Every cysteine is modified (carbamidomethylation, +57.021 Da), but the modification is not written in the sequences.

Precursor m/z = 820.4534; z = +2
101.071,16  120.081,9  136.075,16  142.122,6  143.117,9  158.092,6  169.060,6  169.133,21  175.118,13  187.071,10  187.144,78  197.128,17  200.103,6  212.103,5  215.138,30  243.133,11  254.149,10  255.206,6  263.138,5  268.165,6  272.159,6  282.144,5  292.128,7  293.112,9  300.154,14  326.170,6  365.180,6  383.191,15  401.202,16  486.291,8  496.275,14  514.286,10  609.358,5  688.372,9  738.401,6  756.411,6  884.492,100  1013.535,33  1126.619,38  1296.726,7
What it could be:
  TIEGILEPVAQQVSR (99%)
PTMs: none | Chemical formula: C71H122N20O24 | Calculated monoisotopic mass: 1638.8941 Da | Error: -1.1 ppm | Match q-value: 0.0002 | Measured neutral mass: 1638.892 Da | Order not fixed by the main ion series: T1-I2, P8-V9, A10-S14
Peaks accounted for:
Q immonium: 101.071
y1-NH3: 158.092
internal EG-H2O: 169.060
y1: 175.118
internal EG: 187.071
a2: 187.144
b2-H2O: 197.128
internal AQ: 200.103
b2: 215.138
internal IE: 243.133
internal PVA: 268.165
internal IEG-H2O: 282.144
internal IEG: 300.154
b3-H2O: 326.170
b4-H2O: 383.191
b4: 401.202
a5: 486.291
b5-H2O: 496.275
b5: 514.286
b6-H2O: 609.358
y6: 688.372
b7-H2O: 738.401
b7: 756.411
y8: 884.492
y9: 1013.535
y10: 1126.619
y12: 1296.726

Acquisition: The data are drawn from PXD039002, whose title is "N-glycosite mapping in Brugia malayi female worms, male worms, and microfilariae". Material from Brugia malayi was analysed. Sample conditions: material: microfilariae; time: microfilariae; treatment: PNGase F deglycosylation in 18O water; extract: total tryptic peptides (no enrichment). Peptides were produced with trypsin as the protease. Acquired on Q Exactive with HCD.